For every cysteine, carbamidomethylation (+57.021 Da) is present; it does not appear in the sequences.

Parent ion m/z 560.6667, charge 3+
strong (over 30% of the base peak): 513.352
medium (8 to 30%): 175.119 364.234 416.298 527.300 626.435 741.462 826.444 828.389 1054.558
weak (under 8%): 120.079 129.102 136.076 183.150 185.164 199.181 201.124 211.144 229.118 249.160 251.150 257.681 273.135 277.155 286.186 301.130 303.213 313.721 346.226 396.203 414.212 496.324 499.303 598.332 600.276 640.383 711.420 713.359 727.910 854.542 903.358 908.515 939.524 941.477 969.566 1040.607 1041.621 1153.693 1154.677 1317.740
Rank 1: ILHYIADLDIPIKR (very high)
PTMs: none | Molecular formula: C79H130N20O20 | Mass error: +0.7 ppm | Backbone bonds with an ion: 11 of 13 | Protein: Phosphomannomutase (SMACR_00611, A0A8S8ZKK7)
What each peak is:
y1: 175.119
y2: 303.213
y3: 416.298
y4: 513.352
y5: 626.435
y5(2+): 313.721
y6: 741.462
y7: 854.542
y8: 969.566
y9: 1040.607
y10: 1153.693
b3: 364.234
b4: 527.300
b5: 640.383
b6: 711.420
b7: 826.444
b8: 939.524
b9: 1054.558
y2-NH3: 286.186
y4-NH3: 496.324
b3-H2O: 346.226
a2: 199.181
a4: 499.303
IP-CO internal: 183.150
DL-CO internal: 201.124
IP internal: 211.144
DL internal: 229.118
YI-CO internal: 249.160
LH internal: 251.150
HY-CO internal: 273.135
YI internal: 277.155
HY internal: 301.130
LHY internal: 414.212
Y immonium: 136.076

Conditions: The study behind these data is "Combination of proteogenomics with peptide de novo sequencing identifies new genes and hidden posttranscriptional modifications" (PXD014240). The biological material was derived from Sordaria macrospora. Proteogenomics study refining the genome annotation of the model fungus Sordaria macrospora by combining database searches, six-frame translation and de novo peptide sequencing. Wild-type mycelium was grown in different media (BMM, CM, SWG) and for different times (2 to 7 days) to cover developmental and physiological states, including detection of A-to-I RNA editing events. The sample: strain: R19027 (wild type); genotype: wild type; genome: PRJNA391581; material: mycelium; time: 7 days; medium: BMM liquid medium; method: trypsin digestion, pH 8. Enzymatic digestion was performed using trypsin.